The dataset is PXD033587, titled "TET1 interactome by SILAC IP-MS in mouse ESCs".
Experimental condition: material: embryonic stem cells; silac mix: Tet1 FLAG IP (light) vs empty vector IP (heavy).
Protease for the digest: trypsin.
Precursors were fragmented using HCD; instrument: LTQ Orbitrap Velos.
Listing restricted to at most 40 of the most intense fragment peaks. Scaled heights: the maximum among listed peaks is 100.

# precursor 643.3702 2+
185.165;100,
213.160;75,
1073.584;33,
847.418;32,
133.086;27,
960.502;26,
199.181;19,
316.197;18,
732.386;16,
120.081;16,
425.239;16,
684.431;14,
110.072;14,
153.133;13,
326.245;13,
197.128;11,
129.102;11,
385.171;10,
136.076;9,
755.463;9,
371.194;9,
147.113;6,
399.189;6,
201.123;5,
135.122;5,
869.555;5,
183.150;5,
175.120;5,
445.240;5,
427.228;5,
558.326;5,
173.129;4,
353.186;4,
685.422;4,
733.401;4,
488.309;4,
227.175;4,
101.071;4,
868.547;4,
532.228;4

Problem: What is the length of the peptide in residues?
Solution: Residue count: 11.

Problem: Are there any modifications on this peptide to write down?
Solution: Yes. Reportable: a heavy SILAC label on K11.

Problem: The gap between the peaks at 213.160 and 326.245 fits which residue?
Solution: Observed 113.085, residue mass 113.084, matched to leucine or isoleucine (L/I).

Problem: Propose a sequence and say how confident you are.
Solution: IVLLDSSLEYK[Label:13C(6)] - high

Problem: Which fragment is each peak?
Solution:
- y1, 153.133
- y2, 316.197
- y3, 445.240
- y4, 558.326
- y6, 732.386
- y7, 847.418
- y8, 960.502
- y9, 1073.584
- b2, 213.160
- b3, 326.245
- y1-18, 135.122
- y3-18, 427.228
- a2, 185.165
- internal SL-28, 173.129
- internal LL-28, 199.181
- internal SL, 201.123
- internal LL, 227.175
- Y immonium, 136.076

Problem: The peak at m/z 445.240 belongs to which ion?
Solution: Ion y3 is the peak at m/z 445.240: the last 3 residues (EYK), charge 1+.